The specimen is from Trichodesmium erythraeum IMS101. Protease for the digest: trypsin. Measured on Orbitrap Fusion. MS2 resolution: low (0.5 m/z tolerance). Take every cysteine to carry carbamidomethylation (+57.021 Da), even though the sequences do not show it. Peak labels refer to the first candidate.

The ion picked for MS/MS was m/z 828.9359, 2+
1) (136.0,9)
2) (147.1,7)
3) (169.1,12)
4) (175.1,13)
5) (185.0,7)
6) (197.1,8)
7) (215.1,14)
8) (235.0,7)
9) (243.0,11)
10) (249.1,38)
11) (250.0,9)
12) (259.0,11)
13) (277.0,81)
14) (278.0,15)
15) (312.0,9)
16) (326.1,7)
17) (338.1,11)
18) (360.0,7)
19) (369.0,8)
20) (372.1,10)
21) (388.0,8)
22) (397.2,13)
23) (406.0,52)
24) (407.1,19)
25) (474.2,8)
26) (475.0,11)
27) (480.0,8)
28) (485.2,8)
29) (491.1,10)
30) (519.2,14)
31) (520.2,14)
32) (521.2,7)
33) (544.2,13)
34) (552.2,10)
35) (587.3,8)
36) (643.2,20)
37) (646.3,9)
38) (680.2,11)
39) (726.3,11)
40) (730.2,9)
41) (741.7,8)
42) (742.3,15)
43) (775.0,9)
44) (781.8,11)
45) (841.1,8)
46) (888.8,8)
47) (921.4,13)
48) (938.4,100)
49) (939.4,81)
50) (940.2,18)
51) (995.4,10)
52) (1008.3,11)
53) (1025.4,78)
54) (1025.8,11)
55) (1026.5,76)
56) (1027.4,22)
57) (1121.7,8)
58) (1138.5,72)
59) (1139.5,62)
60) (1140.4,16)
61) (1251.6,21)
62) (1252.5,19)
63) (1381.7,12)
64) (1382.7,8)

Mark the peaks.
y1 (175.1), y2 (338.1), y3 (485.2), y5 (643.2), y6 (742.3), y8 (938.4), y9 (1025.4), y10 (1138.5), y11 (1251.6), b2 (277.0), b3 (406.0), b4 (519.2), y8-NH3 (921.4), b2-H2O (259.0), b3-H2O (388.0), a2 (249.1), a4 (491.1), immonium Y (136.0), b3 M+1 (407.1), y10 M+1 (1139.5), y11 M+1 (1252.5)

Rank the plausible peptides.
FEEILSPVVGTFYR - 99%

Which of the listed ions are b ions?
b2, b3 and b4.